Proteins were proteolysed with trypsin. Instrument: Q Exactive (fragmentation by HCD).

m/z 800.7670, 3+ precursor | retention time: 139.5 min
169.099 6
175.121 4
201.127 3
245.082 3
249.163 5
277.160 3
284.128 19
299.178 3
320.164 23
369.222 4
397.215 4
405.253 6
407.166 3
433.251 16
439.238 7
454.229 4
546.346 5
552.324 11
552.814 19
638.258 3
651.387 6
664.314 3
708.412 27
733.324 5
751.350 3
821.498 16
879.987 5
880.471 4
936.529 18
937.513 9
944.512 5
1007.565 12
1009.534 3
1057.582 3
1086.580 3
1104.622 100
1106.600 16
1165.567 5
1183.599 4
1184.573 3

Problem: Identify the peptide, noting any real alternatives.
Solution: GVYIIGSSGFDSIPADLGVIYTR
Certainty: high

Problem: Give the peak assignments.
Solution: internal PA at 169.099; y1 at 175.121; internal SI at 201.127; internal YI-CO at 249.163; internal YI at 277.160; internal PAD at 284.128; b3 at 320.164; internal IPAD at 397.215; a4 at 405.253; b4 at 433.251; y3 at 439.238; y4 at 552.324; y10^2+ at 552.814; y5 at 651.387; y6 at 708.412; y7 at 821.498; y8 at 936.529; y9 at 1007.565; y10 at 1104.622; b12-H2O at 1165.567

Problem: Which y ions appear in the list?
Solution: y1, y3, y4, y5, y6, y7, y8, y9 and y10.

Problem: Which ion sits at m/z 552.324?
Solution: Ion: y4. m/z: 552.324. Corresponds to the last 4 residues (IYTR), charge 1+.

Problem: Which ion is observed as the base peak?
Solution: The annotation at m/z 1104.622 is y10, which stands for the last 10 residues (PADLGVIYTR), charge 1+.

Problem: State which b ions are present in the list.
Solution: b3 and b4.